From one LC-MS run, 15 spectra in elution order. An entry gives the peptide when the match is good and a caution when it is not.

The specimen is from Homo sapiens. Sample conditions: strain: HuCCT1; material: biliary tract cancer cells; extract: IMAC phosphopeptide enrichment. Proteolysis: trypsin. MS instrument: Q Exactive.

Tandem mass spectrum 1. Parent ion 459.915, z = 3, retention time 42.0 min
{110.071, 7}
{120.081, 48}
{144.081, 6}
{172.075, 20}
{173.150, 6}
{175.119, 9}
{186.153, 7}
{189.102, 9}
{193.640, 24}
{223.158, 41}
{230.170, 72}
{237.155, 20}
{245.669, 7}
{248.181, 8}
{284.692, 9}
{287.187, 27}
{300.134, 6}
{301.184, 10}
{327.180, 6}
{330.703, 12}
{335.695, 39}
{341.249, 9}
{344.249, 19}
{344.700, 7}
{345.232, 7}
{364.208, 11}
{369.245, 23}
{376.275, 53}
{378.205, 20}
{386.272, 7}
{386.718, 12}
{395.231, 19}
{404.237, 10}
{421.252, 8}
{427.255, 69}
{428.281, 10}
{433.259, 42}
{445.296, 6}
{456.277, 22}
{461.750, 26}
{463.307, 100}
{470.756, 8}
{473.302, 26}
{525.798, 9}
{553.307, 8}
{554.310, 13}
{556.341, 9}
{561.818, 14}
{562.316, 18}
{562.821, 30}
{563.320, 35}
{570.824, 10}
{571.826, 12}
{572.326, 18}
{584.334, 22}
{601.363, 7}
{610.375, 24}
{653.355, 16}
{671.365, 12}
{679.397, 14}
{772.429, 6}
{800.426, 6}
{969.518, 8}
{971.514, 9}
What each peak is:
  376.275 y_1
  463.307 y_2
  610.375 y_3
  386.272 b_1
  193.640 b_1(2+)
  473.302 b_2
  237.155 b_2(2+)
  601.363 b_3
  301.184 b_3(2+)
  445.296 y_2-18
  679.397 y_4-98
  456.277 b_2-17
  584.334 b_3-17
  335.695 b_4-98(2+)
  427.255 prec-98(3+)
  120.081 imm(F)
  230.170 tag ion
Best match: [TMT6plex]-RSQS[Phospho]FSK[TMT6plex]
Est. probability: 0.99

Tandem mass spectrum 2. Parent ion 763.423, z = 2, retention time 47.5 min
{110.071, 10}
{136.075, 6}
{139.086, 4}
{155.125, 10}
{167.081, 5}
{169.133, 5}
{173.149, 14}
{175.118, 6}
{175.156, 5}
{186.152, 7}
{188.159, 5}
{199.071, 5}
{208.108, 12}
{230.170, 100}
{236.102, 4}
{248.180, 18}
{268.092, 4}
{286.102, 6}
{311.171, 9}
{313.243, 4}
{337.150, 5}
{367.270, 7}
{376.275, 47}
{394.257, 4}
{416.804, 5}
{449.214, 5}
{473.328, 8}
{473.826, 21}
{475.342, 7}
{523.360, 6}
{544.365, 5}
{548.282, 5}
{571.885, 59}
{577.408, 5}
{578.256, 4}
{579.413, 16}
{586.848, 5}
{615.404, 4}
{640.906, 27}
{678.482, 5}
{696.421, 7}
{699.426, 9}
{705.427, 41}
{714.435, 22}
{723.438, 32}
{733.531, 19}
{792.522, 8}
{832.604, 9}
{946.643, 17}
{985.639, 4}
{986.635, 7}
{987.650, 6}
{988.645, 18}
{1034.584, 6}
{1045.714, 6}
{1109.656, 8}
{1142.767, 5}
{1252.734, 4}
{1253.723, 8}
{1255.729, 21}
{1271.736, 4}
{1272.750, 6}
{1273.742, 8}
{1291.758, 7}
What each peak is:
  376.275 y_1
  733.531 y_2
  832.604 y_3
  946.643 y_4
  473.826 y_4(2+)
  1045.714 y_5
  523.360 y_5(2+)
  1142.767 y_6
  571.885 y_6(2+)
  615.404 y_7(2+)
  199.071 b_2-98
  286.102 b_3-98
  714.435 prec-98(2+)
  311.171 int PVN
  230.170 tag ion
Best match: [Acetyl]-SS[Phospho]SPVNVK[TMT6plex]K[TMT6plex]
Est. probability: 0.50
Also possible: [Acetyl]-S[Phospho]SSPVNVK[TMT6plex]K[TMT6plex] 0.30; [Acetyl]-SSS[Phospho]PVNVK[TMT6plex]K[TMT6plex] 0.15

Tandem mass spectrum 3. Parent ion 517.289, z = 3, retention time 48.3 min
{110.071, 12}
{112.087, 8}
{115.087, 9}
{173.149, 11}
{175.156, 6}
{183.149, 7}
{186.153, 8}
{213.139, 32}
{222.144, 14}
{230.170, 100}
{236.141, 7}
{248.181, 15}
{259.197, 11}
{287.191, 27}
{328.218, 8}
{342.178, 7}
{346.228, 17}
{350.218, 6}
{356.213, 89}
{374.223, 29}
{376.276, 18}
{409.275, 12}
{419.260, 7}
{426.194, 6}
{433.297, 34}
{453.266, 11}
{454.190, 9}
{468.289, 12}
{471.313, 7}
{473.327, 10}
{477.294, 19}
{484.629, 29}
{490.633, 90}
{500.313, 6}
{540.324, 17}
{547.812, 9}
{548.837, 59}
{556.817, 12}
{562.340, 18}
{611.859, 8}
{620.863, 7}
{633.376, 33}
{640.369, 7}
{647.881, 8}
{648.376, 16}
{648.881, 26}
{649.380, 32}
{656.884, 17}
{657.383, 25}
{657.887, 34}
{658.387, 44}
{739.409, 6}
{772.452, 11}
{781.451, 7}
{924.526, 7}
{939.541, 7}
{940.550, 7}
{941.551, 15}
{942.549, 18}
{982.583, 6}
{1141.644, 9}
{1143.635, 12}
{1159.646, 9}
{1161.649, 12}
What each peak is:
  376.276 y_1
  433.297 y_2
  562.340 y_3
  633.376 y_4
  500.313 y_7(2+)
  548.837 y_8(2+)
  287.191 b_1
  454.190 b_2
  772.452 y_5-17
  982.583 y_7-17
  540.324 y_8-17(2+)
  356.213 b_2-98
  453.266 b_3-98
  259.197 a_1
  426.194 a_2
  484.629 prec-98(3+)
  112.087 imm(R-17)
  230.170 tag ion
Best match: [TMT6plex]-GS[Phospho]PPLRAEGK[TMT6plex]
Est. probability: 0.99

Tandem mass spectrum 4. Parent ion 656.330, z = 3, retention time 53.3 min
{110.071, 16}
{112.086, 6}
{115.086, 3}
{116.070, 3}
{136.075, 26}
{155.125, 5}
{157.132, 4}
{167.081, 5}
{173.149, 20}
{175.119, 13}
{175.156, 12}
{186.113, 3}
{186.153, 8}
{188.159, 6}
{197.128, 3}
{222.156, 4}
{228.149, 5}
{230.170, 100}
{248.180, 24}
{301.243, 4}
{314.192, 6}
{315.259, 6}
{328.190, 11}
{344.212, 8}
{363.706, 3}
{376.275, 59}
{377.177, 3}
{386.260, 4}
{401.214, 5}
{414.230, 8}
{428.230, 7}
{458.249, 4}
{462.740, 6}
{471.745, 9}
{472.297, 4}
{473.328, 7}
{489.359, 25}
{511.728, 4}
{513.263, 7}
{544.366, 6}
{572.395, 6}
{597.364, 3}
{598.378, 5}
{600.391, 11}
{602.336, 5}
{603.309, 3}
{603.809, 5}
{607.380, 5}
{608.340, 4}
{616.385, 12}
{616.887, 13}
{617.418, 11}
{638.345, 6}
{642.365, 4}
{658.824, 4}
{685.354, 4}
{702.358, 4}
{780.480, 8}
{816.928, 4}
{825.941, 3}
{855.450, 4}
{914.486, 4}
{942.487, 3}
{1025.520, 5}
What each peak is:
  376.275 y_1
  489.359 y_2
  617.418 y_3
  780.480 y_4
  377.177 b_4(2+)
  600.391 y_3-17
  228.149 b_2-98(2+)
  328.190 b_4-98(2+)
  363.706 b_5-98(2+)
  855.450 b_6-98
  428.230 b_6-98(2+)
  942.487 b_7-98
  471.745 b_7-98(2+)
  511.728 b_7-18(2+)
  112.086 imm(R-17)
  136.075 imm(Y)
  230.170 tag ion
Best match: [TMT6plex]-S[Phospho]RAEAESM[Oxidation]YQIK[TMT6plex]
Est. probability: 0.99

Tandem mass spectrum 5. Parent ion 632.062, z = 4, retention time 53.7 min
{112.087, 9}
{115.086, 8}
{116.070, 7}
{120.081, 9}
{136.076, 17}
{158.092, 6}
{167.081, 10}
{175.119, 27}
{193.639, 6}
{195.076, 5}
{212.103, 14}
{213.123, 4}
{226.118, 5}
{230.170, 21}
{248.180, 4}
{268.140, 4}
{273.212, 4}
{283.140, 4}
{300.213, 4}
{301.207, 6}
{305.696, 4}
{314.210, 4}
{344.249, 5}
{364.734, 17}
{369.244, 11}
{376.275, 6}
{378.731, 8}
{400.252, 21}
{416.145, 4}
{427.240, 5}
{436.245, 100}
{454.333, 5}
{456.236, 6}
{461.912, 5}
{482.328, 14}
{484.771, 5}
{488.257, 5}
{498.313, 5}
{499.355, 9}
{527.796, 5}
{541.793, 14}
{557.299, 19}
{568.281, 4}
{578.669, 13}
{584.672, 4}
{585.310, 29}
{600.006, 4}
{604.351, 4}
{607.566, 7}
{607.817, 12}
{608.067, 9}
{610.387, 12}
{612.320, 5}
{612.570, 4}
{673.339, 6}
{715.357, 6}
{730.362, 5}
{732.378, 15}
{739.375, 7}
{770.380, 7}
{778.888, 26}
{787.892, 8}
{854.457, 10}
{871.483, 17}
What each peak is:
  175.119 y_1
  488.257 y_4
  585.310 y_5
  732.378 y_6
  557.299 y_9(2+)
  193.639 b_1(2+)
  499.355 b_2
  314.210 b_3(2+)
  378.731 b_4(2+)
  871.483 b_5
  436.245 b_5(2+)
  484.771 b_6(2+)
  541.793 b_7(2+)
  158.092 y_1-17
  568.281 y_5-17
  715.357 y_6-17
  673.339 y_11-98(2+)
  730.362 y_12-98(2+)
  778.888 y_13-98(2+)
  482.328 b_2-17
  610.387 b_3-17
  305.696 b_3-17(2+)
  854.457 b_5-17
  427.240 b_5-18(2+)
  607.566 prec-98(4+)
  212.103 int PN
  226.118 int PQ
  283.140 int PNA
  112.087 imm(R-17)
  120.081 imm(F)
  136.076 imm(Y)
  230.170 tag ion
  607.817 prec-98(4+) M+1
  608.067 prec-98(4+) M+2
Best match: [TMT6plex]-RLQEDPNYS[Phospho]PQRFPNAQR
Est. probability: 0.99

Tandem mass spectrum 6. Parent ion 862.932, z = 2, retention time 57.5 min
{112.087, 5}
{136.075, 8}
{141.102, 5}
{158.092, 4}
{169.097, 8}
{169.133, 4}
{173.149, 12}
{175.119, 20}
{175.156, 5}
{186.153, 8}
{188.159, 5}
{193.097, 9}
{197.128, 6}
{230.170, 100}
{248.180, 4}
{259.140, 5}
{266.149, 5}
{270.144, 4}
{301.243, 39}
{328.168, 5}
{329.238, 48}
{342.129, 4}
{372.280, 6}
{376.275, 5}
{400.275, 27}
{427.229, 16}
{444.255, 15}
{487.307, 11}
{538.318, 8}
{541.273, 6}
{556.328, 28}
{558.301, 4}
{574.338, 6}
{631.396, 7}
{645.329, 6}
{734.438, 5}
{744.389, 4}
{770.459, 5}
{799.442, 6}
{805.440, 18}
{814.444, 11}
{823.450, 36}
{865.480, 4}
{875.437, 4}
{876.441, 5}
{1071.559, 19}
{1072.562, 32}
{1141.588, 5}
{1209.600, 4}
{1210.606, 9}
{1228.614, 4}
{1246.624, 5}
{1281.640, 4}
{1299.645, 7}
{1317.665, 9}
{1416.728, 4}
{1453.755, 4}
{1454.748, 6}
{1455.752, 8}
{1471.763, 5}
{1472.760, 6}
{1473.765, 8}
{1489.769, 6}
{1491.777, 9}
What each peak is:
  175.119 y_1
  444.255 y_4
  558.301 y_5
  645.329 y_6
  875.437 y_8
  1071.559 y_10
  329.238 b_1
  400.275 b_2
  487.307 b_3
  158.092 y_1-17
  259.140 y_2-17
  427.229 y_4-17
  541.273 y_5-17
  556.328 b_4-98
  301.243 a_1
  372.280 a_2
  270.144 int PAT
  328.168 int PVM
  112.087 imm(R-17)
  230.170 tag ion
Best match: [TMT6plex]-VASS[Phospho]PVMVSNPATR
Est. probability: 0.99

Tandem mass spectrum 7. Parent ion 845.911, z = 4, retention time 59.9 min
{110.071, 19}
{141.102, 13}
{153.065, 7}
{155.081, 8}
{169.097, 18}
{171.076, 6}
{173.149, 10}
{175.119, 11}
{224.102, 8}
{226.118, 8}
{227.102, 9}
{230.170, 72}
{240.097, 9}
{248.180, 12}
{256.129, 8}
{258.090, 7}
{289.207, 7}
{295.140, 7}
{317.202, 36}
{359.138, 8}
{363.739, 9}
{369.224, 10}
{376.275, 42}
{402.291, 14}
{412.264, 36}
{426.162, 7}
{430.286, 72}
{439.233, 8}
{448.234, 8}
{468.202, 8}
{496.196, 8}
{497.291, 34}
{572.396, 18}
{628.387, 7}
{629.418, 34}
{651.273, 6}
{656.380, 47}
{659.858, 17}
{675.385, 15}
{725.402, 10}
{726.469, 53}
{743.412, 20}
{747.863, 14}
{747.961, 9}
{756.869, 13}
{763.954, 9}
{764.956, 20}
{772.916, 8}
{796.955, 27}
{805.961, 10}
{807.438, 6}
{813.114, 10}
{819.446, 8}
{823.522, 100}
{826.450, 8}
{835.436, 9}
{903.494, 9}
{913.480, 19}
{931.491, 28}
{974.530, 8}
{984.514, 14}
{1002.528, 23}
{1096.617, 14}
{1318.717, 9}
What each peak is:
  376.275 y_1
  572.396 y_3
  629.418 y_4
  726.469 y_5
  363.739 y_5(2+)
  823.522 y_6
  412.264 y_6(2+)
  1318.717 y_10
  659.858 y_10(2+)
  317.202 b_1
  430.286 b_2
  656.380 b_4
  743.412 b_5
  931.491 b_7
  1002.528 b_8
  835.436 y_14-98(2+)
  725.402 b_5-18
  826.450 b_6-18
  913.480 b_7-18
  984.514 b_8-18
  289.207 a_1
  402.291 a_2
  628.387 a_4
  903.494 a_7
  974.530 a_8
  141.102 int AP-28
  155.081 int GP
  169.097 int AP
  226.118 int PQ
  227.102 int PE
  256.129 int SAP
  258.090 int PC[Carbamidomethyl]
  359.138 int PC[Carbamidomethyl]T
  496.196 int PC[Carbamidomethyl]TH
  110.071 imm(H)
  230.170 tag ion
Best match: [TMT6plex]-SLPESTSAPASGPSDGS[Phospho]PQPC[Carbamidomethyl]THPPGPVK[TMT6plex]
Est. probability: 0.85

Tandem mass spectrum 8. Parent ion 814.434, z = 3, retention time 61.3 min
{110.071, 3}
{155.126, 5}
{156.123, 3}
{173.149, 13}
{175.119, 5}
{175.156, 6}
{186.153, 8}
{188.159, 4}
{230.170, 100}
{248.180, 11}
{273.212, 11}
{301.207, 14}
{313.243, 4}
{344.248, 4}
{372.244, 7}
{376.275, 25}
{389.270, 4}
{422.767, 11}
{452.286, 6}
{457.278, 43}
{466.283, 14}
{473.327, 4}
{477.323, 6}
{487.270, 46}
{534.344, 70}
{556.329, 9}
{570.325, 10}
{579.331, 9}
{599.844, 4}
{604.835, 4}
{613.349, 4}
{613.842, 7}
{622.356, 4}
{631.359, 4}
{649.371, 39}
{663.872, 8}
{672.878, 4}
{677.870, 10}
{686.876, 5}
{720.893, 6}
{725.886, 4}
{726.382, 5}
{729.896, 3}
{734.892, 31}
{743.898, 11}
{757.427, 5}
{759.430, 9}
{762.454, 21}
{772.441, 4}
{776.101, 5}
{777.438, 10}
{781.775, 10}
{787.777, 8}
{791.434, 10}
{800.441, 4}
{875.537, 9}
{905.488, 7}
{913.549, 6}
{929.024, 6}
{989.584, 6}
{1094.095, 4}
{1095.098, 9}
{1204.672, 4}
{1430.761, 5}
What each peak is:
  376.275 y_1
  477.323 y_2
  534.344 y_3
  649.371 y_4
  762.454 y_5
  875.537 y_6
  989.584 y_7
  1204.672 y_9
  1430.761 y_11
  301.207 b_1
  372.244 b_2
  487.270 b_3
  422.767 b_4(2+)
  631.359 y_4-18
  929.024 y_13-98(2+)
  913.549 b_5-98
  457.278 b_5-98(2+)
  570.325 b_7-98(2+)
  613.842 b_8-98(2+)
  677.870 b_9-98(2+)
  734.892 b_10-98(2+)
  791.434 b_11-98(2+)
  905.488 b_13-98(2+)
  273.212 a_1
  344.248 a_2
  781.775 prec-98(3+)
  230.170 tag ion
Best match: [TMT6plex]-AADK[TMT6plex]S[Phospho]PESQNLIDGTK[TMT6plex]
Est. probability: 0.99

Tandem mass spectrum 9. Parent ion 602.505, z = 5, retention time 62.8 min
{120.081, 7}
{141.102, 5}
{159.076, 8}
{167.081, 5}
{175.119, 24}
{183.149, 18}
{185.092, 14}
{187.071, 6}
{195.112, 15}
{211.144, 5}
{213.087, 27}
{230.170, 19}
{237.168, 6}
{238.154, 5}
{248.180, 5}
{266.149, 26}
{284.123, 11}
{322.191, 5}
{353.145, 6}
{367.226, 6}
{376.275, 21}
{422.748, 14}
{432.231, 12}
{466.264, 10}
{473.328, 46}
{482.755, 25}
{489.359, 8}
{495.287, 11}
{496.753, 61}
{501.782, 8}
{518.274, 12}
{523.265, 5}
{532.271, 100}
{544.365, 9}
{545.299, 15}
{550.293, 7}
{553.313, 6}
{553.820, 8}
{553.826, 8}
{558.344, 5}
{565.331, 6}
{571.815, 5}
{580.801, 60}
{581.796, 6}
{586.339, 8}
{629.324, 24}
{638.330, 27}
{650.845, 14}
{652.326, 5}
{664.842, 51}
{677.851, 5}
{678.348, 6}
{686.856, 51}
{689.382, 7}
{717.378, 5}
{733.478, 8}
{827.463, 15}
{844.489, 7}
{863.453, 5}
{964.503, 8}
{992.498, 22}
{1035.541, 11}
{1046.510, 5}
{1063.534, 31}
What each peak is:
  175.119 y_1
  565.331 y_4
  863.453 b_5
  432.231 b_5(2+)
  992.498 b_6
  496.753 b_6(2+)
  1063.534 b_7
  532.271 b_7(2+)
  580.801 b_8(2+)
  629.324 b_9(2+)
  664.842 b_10(2+)
  844.489 y_7-98
  422.748 y_7-98(2+)
  466.264 y_8-98(2+)
  501.782 y_9-98(2+)
  545.299 y_10-98(2+)
  638.330 y_12-98(2+)
  686.856 y_13-98(2+)
  1046.510 b_7-17
  523.265 b_7-18(2+)
  964.503 a_6
  1035.541 a_7
  159.076 int AS
  167.081 int SP-18
  183.149 int PL-28
  185.092 int SP
  187.071 int DA
  195.112 int PP
  211.144 int PL
  213.087 int PD
  266.149 int APP
  284.123 int PDA
  120.081 imm(F)
  230.170 tag ion
Best match: [TMT6plex]-RDFTNEAPPAPLPDASASPLS[Phospho]PHRR
Est. probability: 0.95
Also possible: [TMT6plex]-RDFTNEAPPAPLPDASAS[Phospho]PLSPHRR 0.05

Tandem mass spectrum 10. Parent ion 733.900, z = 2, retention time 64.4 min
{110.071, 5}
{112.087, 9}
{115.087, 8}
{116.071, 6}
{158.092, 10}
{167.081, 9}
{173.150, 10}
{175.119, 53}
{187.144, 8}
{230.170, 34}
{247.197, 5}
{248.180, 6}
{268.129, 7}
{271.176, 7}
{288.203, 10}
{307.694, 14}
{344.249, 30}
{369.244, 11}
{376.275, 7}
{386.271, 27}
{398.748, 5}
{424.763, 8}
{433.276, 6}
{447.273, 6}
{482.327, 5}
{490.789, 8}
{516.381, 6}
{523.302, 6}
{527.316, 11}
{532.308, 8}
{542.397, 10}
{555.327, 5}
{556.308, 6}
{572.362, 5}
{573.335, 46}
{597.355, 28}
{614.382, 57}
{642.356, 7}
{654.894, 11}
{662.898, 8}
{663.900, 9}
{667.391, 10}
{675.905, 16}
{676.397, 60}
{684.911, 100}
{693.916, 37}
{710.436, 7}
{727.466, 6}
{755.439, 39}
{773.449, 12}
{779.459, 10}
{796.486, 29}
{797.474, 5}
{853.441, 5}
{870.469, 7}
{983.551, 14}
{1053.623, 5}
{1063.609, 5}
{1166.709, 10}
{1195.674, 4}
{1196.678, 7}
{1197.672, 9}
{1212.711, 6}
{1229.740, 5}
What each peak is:
  175.119 y_1
  288.203 y_2
  573.335 y_5
  386.271 b_1
  614.382 b_3
  727.466 b_4
  158.092 y_1-17
  271.176 y_2-17
  555.327 y_5-18
  556.308 y_5-17
  642.356 y_6-98
  755.439 y_7-98
  870.469 y_8-98
  983.551 y_9-98
  482.327 b_2-17
  597.355 b_3-17
  710.436 b_4-17
  796.486 b_5-98
  398.748 b_5-98(2+)
  447.273 b_6-98(2+)
  490.789 b_7-98(2+)
  684.911 prec-98(2+)
  112.087 imm(R-17)
  230.170 tag ion
Best match: [TMT6plex]-RIDIS[Phospho]PSTLR
Est. probability: 0.99

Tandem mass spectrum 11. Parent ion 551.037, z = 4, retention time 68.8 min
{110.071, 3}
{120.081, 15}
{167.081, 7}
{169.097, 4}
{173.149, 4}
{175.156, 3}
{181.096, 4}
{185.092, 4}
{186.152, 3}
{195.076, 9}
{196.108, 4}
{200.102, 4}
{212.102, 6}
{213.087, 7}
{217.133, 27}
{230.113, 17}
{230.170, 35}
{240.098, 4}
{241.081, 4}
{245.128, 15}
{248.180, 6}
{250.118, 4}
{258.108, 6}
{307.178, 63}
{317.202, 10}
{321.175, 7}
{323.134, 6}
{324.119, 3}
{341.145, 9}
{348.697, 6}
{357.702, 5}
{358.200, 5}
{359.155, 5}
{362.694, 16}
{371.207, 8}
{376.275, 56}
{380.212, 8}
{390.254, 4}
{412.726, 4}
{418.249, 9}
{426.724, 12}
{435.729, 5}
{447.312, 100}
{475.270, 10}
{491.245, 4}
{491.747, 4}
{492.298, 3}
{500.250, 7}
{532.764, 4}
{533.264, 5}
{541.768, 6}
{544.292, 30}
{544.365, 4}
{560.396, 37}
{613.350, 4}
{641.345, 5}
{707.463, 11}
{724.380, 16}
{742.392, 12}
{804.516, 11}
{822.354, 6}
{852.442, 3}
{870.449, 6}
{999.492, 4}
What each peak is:
  376.275 y_1
  447.312 y_2
  560.396 y_3
  707.463 y_4
  804.516 y_5
  317.202 b_1
  418.249 b_2
  475.270 b_3
  544.292 b_4-98
  641.345 b_5-98
  742.392 b_6-98
  822.354 b_6-18
  870.449 b_7-98
  999.492 b_8-98
  390.254 a_2
  169.097 int AP
  200.102 int QA
  212.102 int TQ-18
  217.133 int PF-28
  230.113 int TQ
  240.098 int QE-18
  245.128 int PF
  258.108 int QE
  341.145 int TQE-18
  359.155 int TQE
  120.081 imm(F)
  230.170 tag ion
Best match: [TMT6plex]-STGS[Phospho]PTQETQAPFIAK[TMT6plex]
Est. probability: 0.99

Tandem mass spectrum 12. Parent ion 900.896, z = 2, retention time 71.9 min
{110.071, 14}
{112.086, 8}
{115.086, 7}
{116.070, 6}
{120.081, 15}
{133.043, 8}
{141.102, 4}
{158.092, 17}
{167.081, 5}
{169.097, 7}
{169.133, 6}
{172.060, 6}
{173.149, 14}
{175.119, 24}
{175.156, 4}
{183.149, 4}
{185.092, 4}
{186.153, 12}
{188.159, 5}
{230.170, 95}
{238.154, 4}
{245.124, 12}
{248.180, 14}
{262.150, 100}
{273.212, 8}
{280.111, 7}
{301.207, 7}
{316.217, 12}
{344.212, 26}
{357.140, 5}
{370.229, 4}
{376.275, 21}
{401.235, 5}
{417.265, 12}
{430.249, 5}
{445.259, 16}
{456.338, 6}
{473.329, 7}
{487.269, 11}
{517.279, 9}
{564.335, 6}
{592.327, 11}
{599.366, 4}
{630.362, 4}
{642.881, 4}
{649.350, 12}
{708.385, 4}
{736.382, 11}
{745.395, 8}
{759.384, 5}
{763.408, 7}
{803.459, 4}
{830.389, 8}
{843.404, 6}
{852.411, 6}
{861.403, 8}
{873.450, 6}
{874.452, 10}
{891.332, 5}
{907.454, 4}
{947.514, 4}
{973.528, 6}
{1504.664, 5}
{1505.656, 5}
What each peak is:
  175.119 y_1
  262.150 y_2
  344.212 b_1
  445.259 b_2
  592.327 b_3
  649.350 b_4
  736.382 b_5
  158.092 y_1-17
  245.124 y_2-17
  316.217 a_1
  417.265 a_2
  564.335 a_3
  708.385 a_5
  112.086 imm(R-17)
  120.081 imm(F)
  133.043 imm(C(cam))
  230.170 tag ion
Best match: [TMT6plex]-NTFGST[Phospho]SLC[Carbamidomethyl]FDSR
Est. probability: 0.45
Also possible: [TMT6plex]-NTFGSTS[Phospho]LC[Carbamidomethyl]FDSR 0.45; [TMT6plex]-NTFGS[Phospho]TSLC[Carbamidomethyl]FDSR 0.05

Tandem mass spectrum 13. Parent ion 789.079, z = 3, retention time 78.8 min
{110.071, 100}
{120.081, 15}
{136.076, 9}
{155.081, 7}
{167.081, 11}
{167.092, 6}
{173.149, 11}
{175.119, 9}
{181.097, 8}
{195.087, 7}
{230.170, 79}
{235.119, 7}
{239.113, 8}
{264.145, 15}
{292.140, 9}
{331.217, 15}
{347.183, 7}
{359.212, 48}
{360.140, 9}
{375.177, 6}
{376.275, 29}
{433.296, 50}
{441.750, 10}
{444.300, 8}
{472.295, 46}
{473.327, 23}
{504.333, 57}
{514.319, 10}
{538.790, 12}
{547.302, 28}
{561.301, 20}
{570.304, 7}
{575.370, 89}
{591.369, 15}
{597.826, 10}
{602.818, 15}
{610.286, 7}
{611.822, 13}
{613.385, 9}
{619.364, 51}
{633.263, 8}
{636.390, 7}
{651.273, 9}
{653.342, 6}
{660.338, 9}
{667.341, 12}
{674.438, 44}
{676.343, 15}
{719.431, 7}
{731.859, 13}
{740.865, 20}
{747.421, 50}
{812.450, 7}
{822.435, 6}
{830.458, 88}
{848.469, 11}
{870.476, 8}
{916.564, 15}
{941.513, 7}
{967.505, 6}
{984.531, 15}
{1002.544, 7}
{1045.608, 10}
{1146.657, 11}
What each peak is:
  376.275 y_1
  433.296 y_2
  504.333 y_3
  575.370 y_4
  674.438 y_5
  916.564 y_7
  1045.608 y_8
  1146.657 y_9
  359.212 b_1
  472.295 b_2
  619.364 b_3
  747.421 b_4
  610.286 b_8(2+)
  830.458 b_5-98
  984.531 b_7-98
  561.301 b_8-98(2+)
  611.822 b_9-98(2+)
  676.343 b_10-98(2+)
  740.865 b_11-98(2+)
  331.217 a_1
  444.300 a_2
  591.369 a_3
  719.431 a_4
  155.081 int PG
  167.092 int GH-28
  195.087 int GH
  239.113 int HT
  292.140 int PGH
  360.140 int TEE
  651.273 int PGHTEE
  110.071 imm(H)
  120.081 imm(F)
  230.170 tag ion
Best match: [TMT6plex]-ELFQT[Phospho]PGHTEELVAAGK[TMT6plex]
Est. probability: 0.50
Also possible: [TMT6plex]-ELFQTPGHT[Phospho]EELVAAGK[TMT6plex] 0.45

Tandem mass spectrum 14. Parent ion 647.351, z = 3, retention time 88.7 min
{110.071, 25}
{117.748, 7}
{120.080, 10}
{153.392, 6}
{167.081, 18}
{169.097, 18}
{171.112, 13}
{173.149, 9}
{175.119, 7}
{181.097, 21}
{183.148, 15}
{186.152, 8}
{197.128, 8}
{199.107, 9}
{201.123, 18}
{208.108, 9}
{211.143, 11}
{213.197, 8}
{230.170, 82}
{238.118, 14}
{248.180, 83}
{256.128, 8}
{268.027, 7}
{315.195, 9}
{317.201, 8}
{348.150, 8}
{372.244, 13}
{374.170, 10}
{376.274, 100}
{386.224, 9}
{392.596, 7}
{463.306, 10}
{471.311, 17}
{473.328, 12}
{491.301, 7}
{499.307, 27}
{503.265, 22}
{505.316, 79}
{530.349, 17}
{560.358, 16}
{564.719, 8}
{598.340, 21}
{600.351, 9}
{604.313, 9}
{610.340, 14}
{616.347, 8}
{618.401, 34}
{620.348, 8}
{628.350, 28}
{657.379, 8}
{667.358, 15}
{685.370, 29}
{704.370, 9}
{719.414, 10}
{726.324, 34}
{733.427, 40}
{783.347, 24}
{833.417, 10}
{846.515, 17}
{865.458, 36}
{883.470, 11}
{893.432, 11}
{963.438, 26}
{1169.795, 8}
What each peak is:
  376.274 y_1
  505.316 y_2
  618.401 y_3
  733.427 y_4
  846.515 y_5
  317.201 b_1
  726.324 b_4
  783.347 b_5
  386.224 b_2-98
  499.307 b_3-98
  628.350 b_4-98
  685.370 b_5-98
  883.470 b_7-98
  963.438 b_7-18
  238.118 int GPT-18
  256.128 int GPT
  230.170 tag ion
Best match: [TMT6plex]-SS[Phospho]LEGPTILDIEK[TMT6plex]
Est. probability: 0.98

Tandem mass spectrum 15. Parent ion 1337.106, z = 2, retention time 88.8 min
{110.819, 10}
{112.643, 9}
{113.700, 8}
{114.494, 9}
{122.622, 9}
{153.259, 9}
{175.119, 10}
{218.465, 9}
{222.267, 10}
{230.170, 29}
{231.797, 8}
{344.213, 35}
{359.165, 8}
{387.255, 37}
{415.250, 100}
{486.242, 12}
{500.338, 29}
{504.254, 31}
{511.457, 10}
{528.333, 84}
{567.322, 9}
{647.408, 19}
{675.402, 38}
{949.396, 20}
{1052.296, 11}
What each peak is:
  175.119 y_1
  504.254 y_4
  949.396 y_8
  344.213 b_1
  415.250 b_2
  528.333 b_3
  675.402 b_4
  359.165 y_3-17
  486.242 y_4-18
  387.255 a_2
  500.338 a_3
  647.408 a_4
  230.170 tag ion
Best match: [TMT6plex]-NALFPEVFS[Phospho]PTPDENSDQNSR
Est. probability: 0.50
Also possible: [TMT6plex]-NALFPEVFSPT[Phospho]PDENSDQNSR 0.40